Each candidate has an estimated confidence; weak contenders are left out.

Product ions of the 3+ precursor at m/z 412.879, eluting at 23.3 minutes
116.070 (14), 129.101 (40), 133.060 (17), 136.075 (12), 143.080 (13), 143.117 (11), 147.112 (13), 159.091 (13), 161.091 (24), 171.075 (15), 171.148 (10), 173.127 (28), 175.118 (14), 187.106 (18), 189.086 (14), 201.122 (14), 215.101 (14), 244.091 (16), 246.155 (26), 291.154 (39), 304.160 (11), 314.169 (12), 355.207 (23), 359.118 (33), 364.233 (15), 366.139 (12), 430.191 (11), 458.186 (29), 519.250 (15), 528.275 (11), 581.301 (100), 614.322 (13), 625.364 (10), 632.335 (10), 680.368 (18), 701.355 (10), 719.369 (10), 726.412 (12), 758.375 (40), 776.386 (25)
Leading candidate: DQDVVVPEHAK
Estimated confidence: firm, 99%
Modifications: none | Chemical formula: C53H85N15O19 | Calculated mass: 1235.6146 Da | Protein: Microtubule-associated protein 6 (MAP6, Q96JE9) | Organism: Homo sapiens
Assigned peaks: [(147.112, "y1"), (355.207, "y3"), (581.301, "y5"), (291.154, "y5++"), (680.368, "y6"), (244.091, "b2"), (359.118, "b3"), (458.186, "b4"), (129.101, "y1-H2O"), (201.122, "y2-NH3"), (430.191, "a4"), (314.169, "internal DVV")]

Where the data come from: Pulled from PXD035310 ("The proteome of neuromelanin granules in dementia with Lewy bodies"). Derived from Homo sapiens. The digest was prepared with trypsin. These are HCD spectra acquired on Orbitrap Fusion Lumos.